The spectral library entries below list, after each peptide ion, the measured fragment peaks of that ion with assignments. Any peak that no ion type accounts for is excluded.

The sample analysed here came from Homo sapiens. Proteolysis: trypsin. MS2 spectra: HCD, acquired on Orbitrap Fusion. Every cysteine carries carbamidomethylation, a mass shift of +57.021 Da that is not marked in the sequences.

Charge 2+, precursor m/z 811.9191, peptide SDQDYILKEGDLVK
<pre>
129.102 = 97 (y1-H2O)
136.075 = 98 (imm Y)
147.112 = 84 (y1)
246.180 = 32 (y2)
531.313 = 34 (y5)
722.294 = 35 (b6)
788.449 = 58 (y7)
901.531 = 100 (y8)
1014.612 = 90 (y9)
1092.518 = 45 (b9)
1264.567 = 45 (b11)
</pre>
Conf.: firm, 99%